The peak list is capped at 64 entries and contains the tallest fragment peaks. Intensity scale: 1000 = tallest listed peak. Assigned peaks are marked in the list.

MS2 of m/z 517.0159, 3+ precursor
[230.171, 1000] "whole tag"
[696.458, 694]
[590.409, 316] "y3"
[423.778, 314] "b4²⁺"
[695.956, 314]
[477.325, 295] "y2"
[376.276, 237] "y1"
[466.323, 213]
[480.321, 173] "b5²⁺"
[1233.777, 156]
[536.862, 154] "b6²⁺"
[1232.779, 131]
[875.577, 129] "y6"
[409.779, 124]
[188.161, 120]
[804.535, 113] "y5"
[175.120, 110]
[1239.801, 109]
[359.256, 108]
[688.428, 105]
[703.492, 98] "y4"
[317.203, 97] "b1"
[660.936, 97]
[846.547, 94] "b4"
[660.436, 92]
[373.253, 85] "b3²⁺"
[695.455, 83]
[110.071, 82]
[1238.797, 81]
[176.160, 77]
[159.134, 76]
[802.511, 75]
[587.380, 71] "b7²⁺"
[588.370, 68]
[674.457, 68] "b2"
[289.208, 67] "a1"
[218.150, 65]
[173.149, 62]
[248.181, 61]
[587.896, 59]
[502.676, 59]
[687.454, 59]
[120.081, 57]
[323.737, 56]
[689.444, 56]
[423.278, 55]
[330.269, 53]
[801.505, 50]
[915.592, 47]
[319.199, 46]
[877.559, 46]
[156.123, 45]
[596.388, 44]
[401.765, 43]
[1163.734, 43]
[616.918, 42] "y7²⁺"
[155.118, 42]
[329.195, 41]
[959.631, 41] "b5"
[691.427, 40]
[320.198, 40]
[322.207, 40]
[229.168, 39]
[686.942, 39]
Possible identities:
  (tmt)-SK(tmt)ATILTK(tmt) | 99%
PTMs: a TMT 6/10/11-plex tag on the N-terminus, a TMT 6/10/11-plex tag on K2 and a TMT 6/10/11-plex tag on K8 | Chemical formula: C62[13C]12H132N13[15N]3O18 | Theoretical neutral mass: 1548.0219 Da | Error: +2.6 ppm | Share of listed intensity explained: 45% | Backbone bonds with an ion: 7 of 7 | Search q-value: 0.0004 | Taxon: Mus musculus | Observed mass: 1548.026 Da

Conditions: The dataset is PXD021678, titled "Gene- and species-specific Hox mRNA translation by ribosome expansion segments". Source organism: Mus musculus. The study asks how a stem-loop in the 5' UTR of mouse Hoxa9 mRNA recruits ribosomes through rRNA expansion segment ES9S. RNA-protein complexes were pulled down with 4xS1m-aptamer fusion RNAs (Hoxa9 elements P3 and P4 in C3H/10T1/2 cell lysate; Hoxa9 IRES180 and an unrelated viral IRES in E11.5 embryo lysate) against an aptamer-only control, and quantified by TMT 6plex. Experimental condition: strain: C3H/10T1/2; material: cell lysate; extract: 4xS1m aptamer RNA pulldown, RNase A eluate. The digestion used trypsin. Instrument: LTQ Orbitrap Elite; fragmentation: HCD.